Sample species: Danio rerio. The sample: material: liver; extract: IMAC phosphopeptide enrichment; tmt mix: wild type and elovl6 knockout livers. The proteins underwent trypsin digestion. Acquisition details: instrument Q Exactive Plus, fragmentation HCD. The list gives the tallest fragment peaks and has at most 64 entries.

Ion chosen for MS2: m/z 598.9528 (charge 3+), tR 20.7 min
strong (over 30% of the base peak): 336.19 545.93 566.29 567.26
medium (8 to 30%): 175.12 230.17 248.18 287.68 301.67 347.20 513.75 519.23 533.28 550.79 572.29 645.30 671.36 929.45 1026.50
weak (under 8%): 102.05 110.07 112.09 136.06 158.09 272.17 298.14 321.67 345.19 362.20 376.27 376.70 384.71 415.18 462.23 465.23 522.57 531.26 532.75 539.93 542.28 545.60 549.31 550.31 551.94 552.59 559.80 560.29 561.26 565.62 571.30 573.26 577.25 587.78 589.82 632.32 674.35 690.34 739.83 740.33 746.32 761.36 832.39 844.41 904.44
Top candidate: [TMT6plex]-RSES[Phospho]PPAELPSC[Carbamidomethyl]R
Probability: 0.98
Modifications: a TMT 6/10/11-plex tag on the N-terminus, phosphorylation on S4 and carbamidomethylation on C12
Calculated mass: 1793.8334 Da
Backbone bonds with an ion: 8 of 12
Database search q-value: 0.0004
Protein match: E3 ubiquitin-protein ligase TRIP12 (trip12, F1RCR6)
Protein's organism: Danio rerio
Stretches of unproven order: R1-E3, P10-C12
Fragment ions:
102.05 → Imm-E
112.09 → Imm-R-NH3
158.09 → y1-NH3
175.12 → y1
230.17 → whole tag
298.14 → int PAE
301.67 → b3++
336.19 → b4-H3PO4++
384.71 → b5-H3PO4++
465.23 → y8++
513.75 → y9++
519.23 → y4
533.28 → b8-H3PO4++
566.29 → parent-H3PO4+++
573.26 → b8-H2O++
589.82 → b9-H3PO4++
632.32 → y5
671.36 → b4-H3PO4
761.36 → y6
832.39 → y7
929.45 → y8
1026.50 → y9